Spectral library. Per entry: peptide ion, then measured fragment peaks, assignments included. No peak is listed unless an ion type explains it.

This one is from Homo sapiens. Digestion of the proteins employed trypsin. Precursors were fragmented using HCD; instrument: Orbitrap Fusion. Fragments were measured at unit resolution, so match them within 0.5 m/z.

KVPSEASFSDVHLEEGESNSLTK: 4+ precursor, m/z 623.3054
[120.17,100] (imm(F))
[129.14,83] (y1-H2O)
[207.11,42] (b4(2+))
[248.14,33] (y2)
[541.32,63] (b5)
[562.39,26] (y5)
[627.36,51] (y17(3+))
[672.50,47] (y12(2+))
[722.08,40] (y13(2+))
[896.63,68] (y16(2+))
[915.48,28] (b9-H2O)
[940.15,46] (y17(2+))
[1093.47,29] (y10)
[1206.61,26] (y11)
[1207.60,19] (y11 isotope)
[1343.59,7] (y12)
P(correct): 0.99